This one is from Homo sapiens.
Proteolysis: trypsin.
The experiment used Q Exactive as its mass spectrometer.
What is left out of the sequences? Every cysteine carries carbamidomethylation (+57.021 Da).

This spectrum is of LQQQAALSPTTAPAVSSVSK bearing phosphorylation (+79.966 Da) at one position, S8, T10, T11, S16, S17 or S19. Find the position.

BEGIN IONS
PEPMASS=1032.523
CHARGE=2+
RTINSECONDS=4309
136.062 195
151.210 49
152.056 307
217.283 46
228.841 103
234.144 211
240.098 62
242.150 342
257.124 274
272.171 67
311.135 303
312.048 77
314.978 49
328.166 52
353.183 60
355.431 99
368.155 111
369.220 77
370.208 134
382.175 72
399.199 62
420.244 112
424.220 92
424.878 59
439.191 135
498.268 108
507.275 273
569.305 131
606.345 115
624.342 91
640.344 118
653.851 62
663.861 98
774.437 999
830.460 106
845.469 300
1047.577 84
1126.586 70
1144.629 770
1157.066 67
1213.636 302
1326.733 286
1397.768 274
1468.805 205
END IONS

Placement on S8 fits y11 at 1047.577 and y12 at 1144.629; placement on T10 does not. Looking at y11 at 1047.577 and y12 at 1144.629, the match is with S8, not with T11. A fit to y8 at 774.437, y9 at 845.469 and y12 at 1144.629 is obtained with S8 and not with S16. The site of modification is S8; the peptide is LQQQAALS(+79.97)PTTAPAVSSVSK.

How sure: 0.99
Marked peaks:
y8	774.437
y12	1144.629
b2	242.150
y13-H3PO4	1213.636
y9	845.469
y14-H3PO4	1326.733
internal-QQ	257.124
y15-H3PO4	1397.768
y5	507.275
y2	234.144
y16-H3PO4	1468.805
b3	370.208
b5	569.305
b6	640.344
y6	606.345
y4	420.244
b4	498.268
y14-H3PO4++	663.861
y11	1047.577
internal-QQAA	399.199
b3-NH3	353.183